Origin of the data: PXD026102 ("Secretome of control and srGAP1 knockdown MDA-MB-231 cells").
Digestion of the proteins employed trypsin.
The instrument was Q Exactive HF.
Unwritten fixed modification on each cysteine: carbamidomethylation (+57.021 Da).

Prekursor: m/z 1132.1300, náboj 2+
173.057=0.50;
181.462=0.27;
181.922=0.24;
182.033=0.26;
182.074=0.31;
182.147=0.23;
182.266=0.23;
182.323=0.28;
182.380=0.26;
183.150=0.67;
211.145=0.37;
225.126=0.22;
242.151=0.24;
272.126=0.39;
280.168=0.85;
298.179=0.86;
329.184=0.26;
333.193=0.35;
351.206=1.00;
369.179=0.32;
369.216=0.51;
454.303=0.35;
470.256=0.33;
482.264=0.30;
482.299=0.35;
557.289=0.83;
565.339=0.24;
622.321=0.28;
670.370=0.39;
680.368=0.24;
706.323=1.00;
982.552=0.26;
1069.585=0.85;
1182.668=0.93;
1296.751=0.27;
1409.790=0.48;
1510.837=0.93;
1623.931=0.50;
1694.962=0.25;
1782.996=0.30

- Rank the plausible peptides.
  [+43.0058]-EVPLSALTNILSAQLISHWK
Confidence: 90%

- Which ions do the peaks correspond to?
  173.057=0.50 [b1];
181.462=0.27 [unassigned];
181.922=0.24 [unassigned];
182.033=0.26 [unassigned];
182.074=0.31 [unassigned];
182.147=0.23 [unassigned];
182.266=0.23 [unassigned];
182.323=0.28 [unassigned];
182.380=0.26 [unassigned];
183.150=0.67 [int(PL-CO)];
211.145=0.37 [int(PL)];
225.126=0.22 [unassigned];
242.151=0.24 [int(QL)];
272.126=0.39 [b2];
280.168=0.85 [int(PLS-H2O)];
298.179=0.86 [int(PLS)];
329.184=0.26 [int(LTN)];
333.193=0.35 [y2];
351.206=1.00 [unassigned];
369.179=0.32 [b3];
369.216=0.51 [int(PLSA)];
454.303=0.35 [unassigned];
470.256=0.33 [y3];
482.264=0.30 [b4];
482.299=0.35 [int(PLSAL)];
557.289=0.83 [y4];
565.339=0.24 [unassigned];
622.321=0.28 [b6-H2O];
670.370=0.39 [y5];
680.368=0.24 [unassigned];
706.323=1.00 [unassigned];
982.552=0.26 [y8];
1069.585=0.85 [y9];
1182.668=0.93 [y10];
1296.751=0.27 [unassigned];
1409.790=0.48 [y12];
1510.837=0.93 [y13];
1623.931=0.50 [y14];
1694.962=0.25 [y15];
1782.996=0.30 [unassigned]